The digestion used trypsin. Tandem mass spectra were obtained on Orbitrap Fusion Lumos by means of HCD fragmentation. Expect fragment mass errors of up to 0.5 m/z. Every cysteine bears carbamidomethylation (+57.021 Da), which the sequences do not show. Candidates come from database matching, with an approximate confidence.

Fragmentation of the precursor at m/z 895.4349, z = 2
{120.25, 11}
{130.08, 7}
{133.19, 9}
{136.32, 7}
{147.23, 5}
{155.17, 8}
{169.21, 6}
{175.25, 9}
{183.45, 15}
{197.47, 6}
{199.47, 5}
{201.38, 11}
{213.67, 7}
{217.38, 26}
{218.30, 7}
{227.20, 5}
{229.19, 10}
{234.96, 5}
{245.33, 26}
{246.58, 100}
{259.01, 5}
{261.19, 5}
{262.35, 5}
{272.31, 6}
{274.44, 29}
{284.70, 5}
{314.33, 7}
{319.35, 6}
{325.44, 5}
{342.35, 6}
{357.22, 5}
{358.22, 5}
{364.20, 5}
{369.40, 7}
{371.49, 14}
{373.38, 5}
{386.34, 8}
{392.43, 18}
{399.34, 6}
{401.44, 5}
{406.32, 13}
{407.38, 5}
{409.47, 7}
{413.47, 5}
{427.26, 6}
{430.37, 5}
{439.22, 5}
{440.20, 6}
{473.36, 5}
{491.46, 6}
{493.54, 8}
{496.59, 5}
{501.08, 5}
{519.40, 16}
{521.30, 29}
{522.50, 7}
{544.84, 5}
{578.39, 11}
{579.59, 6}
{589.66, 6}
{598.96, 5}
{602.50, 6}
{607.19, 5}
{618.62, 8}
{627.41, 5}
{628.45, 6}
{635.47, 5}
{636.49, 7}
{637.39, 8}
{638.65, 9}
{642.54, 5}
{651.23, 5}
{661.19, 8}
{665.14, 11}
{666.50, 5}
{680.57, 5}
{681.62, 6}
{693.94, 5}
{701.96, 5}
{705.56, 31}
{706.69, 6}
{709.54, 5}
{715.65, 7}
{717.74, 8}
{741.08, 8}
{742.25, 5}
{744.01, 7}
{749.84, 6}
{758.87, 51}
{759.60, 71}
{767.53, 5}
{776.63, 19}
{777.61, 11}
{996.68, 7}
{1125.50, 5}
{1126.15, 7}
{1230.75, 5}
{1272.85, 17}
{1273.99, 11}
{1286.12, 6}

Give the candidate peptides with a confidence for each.
CLPFFEGYASVLSGSR
Chance of being right: 99%

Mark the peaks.
758.87	y14 2+
705.56	y7
274.44	b2
245.33	y2-NH3
776.63	y8
1272.85	y12
519.40	y5
371.49	b3
406.32	y4
120.25	imm(F)
1273.99	y12 13C
777.61	y8 13C
175.25	y1
133.19	a1
618.62	y6
136.32	imm(Y)
319.35	y3
706.69	y7 13C
262.35	y2
407.38	y4 13C

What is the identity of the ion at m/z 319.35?
The ion y3 gives the peak at m/z 319.35; it corresponds to the last 3 residues (GSR), charge 1+.

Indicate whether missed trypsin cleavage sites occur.
Zero missed sites.

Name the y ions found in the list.
y1, y2, y3, y4, y5, y6, y7, y8, y12 and y14.